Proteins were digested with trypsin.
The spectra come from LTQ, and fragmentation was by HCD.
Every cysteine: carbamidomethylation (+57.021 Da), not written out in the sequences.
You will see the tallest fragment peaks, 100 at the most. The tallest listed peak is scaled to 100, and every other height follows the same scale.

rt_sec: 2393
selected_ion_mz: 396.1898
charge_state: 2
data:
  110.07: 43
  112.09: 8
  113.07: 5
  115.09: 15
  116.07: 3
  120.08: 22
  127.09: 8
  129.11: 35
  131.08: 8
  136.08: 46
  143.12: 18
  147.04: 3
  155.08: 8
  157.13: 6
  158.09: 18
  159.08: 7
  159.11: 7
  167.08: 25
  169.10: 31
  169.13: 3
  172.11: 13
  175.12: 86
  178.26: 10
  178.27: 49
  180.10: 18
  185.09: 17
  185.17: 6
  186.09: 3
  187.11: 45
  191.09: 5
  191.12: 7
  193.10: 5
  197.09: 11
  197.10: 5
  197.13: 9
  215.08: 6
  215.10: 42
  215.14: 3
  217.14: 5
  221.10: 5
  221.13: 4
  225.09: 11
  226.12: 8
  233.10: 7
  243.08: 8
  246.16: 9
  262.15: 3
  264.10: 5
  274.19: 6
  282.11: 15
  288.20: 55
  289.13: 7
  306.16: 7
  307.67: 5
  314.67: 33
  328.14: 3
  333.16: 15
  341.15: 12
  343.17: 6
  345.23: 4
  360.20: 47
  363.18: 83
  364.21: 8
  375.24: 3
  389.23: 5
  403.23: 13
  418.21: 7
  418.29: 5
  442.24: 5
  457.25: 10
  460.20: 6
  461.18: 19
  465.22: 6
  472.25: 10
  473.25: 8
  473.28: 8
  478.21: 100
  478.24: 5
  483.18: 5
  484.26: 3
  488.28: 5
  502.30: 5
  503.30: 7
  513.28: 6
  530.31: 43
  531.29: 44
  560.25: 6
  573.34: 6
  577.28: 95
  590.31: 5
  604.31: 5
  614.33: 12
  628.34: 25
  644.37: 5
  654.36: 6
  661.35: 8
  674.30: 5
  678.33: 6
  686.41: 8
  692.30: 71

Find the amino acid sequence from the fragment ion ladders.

Neutral mass 790.365 Da (precursor m/z 396.1898, 2+).

The y-ion series, read from the C-terminus, with a start of 19.018 (water plus a proton):
y1 175.12: +156.10 = R
y2 306.16: +131.04 = M
y3 363.18: +57.02 = G
y4 478.21: +115.03 = maybe D
y5 577.28: +99.07 = V
y6 692.30: +115.02 = D
MH+ - last y ion: 99.07 = V

Result: VDV<gap 115.03>GMR, incomplete where a mass is shown.

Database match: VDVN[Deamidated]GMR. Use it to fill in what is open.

Gap 115.03 -> N[Deamidated] (115.027)
Total: 790.364 Da calculated, 790.365 Da from the precursor.

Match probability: 99%
Labelled peaks:
ion	m/z
imm. R-NH3	112.09
y1-NH3+	158.09
y1+	175.12
a2+	187.11
b2-H2O+	197.09
b2+	215.10
y2-NH3+	289.13
y2+	306.16
y3+	363.18
y4-H2O+	460.20
y4-NH3+	461.18
y4+	478.21
y5-NH3+	560.25
y5+	577.28
y6-H2O+	674.30
y6+	692.30